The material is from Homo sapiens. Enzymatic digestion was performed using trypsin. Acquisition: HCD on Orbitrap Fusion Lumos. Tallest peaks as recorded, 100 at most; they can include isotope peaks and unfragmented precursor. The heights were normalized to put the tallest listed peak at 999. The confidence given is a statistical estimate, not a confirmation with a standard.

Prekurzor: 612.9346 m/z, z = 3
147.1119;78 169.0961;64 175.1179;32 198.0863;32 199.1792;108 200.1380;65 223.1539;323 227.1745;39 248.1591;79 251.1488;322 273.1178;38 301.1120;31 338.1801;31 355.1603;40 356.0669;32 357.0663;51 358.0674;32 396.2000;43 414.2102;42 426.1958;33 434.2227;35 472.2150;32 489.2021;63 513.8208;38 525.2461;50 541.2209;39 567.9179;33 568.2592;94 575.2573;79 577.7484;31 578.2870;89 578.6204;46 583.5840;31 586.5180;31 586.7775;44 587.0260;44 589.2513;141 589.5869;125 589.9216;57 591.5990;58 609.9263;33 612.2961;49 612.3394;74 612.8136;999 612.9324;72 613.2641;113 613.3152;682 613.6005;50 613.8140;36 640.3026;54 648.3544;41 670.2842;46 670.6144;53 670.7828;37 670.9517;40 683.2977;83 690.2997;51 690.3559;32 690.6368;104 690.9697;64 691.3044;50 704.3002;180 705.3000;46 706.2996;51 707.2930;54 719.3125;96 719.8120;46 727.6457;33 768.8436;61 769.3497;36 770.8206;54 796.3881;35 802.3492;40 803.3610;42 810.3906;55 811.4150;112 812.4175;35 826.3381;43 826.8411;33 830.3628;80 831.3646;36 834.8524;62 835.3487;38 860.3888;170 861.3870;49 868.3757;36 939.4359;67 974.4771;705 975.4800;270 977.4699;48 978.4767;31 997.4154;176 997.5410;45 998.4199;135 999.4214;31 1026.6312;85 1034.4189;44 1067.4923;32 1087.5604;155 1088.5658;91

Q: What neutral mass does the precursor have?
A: The m/z less the proton mass (1.00728), all multiplied by 3, is 1835.782 Da.

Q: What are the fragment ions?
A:
| m/z | ion |
|---|---|
| 147.1119 | y1 +K |
| 575.2573 | y5 |
| 704.3002 | y6 +E |
| 803.3610 | y7 +V |
| 860.3888 | y8 +G |
| 577.7484 | y10++ +FM[+15.9949] |
| 706.2996 | y13++ +ADA |
| 770.8206 | y14++ +E |
| 834.8524 | y15++ +Q |
| 589.2513 | y16+++ +P |
| 169.0961 | b2 +AP |
| 426.1958 | b4 +QE |
| 683.2977 | b7 +ADA |
| 830.3628 | b8 +F |
| 1034.4189 | b10 +M[+15.9949]G |
| 640.3026 | y6-CH4SO |
| 796.3881 | y8-CH4SO |
| 826.3381 | y15-NH3++ |
| 591.5990 | p-CH4SO+++ |
| 612.9324 | p+++ |
| 355.1603 | internal-PQE |
| 541.2209 | internal-PQEAD |
| 589.5869 | y16+++ isotope |
| 589.9216 | y16+++ 2nd isotope |
| 613.2641 | p+++ isotope |
| 613.6005 | p+++ 2nd isotope |
| 705.3000 | y6 isotope |
| 826.8411 | y15-NH3++ isotope |
| 831.3646 | b8 isotope |
| 835.3487 | y15++ isotope |
| 861.3870 | y8 isotope |

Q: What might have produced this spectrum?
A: APQEADAFM[+15.9949]GVESGHM[+15.9949]K, 99%